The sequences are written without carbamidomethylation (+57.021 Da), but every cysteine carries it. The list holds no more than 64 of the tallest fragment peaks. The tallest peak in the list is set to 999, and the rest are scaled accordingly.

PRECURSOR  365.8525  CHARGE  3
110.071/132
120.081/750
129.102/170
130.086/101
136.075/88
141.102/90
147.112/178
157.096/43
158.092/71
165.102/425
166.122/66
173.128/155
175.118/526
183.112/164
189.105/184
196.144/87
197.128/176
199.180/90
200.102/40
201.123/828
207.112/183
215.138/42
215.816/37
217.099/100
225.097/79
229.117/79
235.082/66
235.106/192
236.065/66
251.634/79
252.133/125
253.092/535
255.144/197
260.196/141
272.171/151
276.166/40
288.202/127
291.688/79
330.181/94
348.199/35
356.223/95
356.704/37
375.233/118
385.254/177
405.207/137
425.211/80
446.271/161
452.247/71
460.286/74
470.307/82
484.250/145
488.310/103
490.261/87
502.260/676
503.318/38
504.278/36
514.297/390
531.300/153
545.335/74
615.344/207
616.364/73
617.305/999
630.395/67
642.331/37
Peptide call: DLDHLPTER
Conf.: firm, 99%
Other possibilities: none close
Explained intensity: 27%
Backbone bonds with an ion: 5 of 8
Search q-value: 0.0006
Precursor neutral mass: 1094.536 Da
Order not shown by the fragments: D1-L2, D3-H4, T7-E8
Labelled peaks: a2 201.123, y4 502.260, y1 175.118, y5 615.344, y4-H2O 484.250, y3 405.207, imm. H 110.071, y7-H2O 2+ 425.211, b2 229.117, y4 2+ 251.634, y1-NH3 158.092, int. HLP 348.199

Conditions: The peptides come from proteins digested with trypsin. Mass spectrometer: Q Exactive HF.